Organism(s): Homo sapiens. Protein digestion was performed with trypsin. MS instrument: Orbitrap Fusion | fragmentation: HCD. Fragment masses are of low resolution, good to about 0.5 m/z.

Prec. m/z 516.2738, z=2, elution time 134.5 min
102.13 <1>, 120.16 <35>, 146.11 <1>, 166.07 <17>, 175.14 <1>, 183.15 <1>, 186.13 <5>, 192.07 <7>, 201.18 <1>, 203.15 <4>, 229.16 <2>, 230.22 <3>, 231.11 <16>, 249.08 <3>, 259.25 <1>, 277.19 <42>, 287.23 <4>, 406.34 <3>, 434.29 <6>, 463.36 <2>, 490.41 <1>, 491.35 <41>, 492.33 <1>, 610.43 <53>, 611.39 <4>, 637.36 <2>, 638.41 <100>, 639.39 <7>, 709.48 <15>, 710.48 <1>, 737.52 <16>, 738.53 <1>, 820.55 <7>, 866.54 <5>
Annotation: b4 638.41 | a4 610.43 | y2-H2O 277.19 | b3 491.35 | imm. F 120.16 | y1 166.07 | b5 737.52 | a5 709.48 | b4+i 639.39 | b2 434.29 | b6 866.54 | b1 287.23 | a2 406.34 | a3 463.36 | b3+i 492.33 | b5+i 738.53 | a1 259.25
Rank 1: [+229.1629]-GFGFVEF [very high]
Calculated mass: 1030.5327 Da | Error: +0.4 ppm | Intensity explained: 85% | Bonds covered: 6 of 6 | Protein: Serine/arginine-rich splicing factor 5 (SRSF5, Q13243) | Species: Homo sapiens | Cleavage: one end was not made by the enzyme